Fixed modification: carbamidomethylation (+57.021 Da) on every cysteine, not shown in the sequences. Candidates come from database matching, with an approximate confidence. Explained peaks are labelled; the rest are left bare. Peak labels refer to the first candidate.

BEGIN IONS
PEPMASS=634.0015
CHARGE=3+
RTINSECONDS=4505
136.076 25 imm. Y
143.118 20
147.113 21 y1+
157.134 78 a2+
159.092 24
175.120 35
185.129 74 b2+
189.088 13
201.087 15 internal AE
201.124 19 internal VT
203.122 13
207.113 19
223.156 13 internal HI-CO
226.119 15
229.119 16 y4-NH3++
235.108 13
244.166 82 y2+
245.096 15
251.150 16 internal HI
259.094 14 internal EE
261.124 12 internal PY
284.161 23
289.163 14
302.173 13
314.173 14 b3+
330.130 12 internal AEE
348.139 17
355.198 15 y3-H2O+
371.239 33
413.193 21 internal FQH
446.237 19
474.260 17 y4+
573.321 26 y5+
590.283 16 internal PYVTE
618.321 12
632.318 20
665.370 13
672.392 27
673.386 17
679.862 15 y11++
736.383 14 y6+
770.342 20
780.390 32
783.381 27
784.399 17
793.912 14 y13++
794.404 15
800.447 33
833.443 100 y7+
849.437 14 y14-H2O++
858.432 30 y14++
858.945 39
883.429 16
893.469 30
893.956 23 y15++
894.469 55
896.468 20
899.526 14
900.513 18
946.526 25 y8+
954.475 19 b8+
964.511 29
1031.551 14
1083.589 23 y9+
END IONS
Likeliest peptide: LAEEVFQHIPYVTEPK (almost certain)
Modifications: none
Calculated monoisotopic mass: 1898.9778 Da
Intensity explained: 51%
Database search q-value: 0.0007
Observed mass: 1898.983 Da
Residues whose order the peaks leave open: E4-V5, F6-Q7, T13-E14

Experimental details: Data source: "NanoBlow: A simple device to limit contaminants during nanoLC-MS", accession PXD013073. Sample from Mus musculus. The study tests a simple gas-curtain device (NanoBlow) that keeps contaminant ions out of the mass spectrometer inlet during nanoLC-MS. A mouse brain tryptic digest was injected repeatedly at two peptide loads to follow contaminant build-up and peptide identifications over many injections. Conditions of this sample: material: brain tryptic digest; dose: 100 ng peptide injected. The proteins underwent trypsin digestion. Spectra were acquired by HCD fragmentation; the instrument was Q Exactive.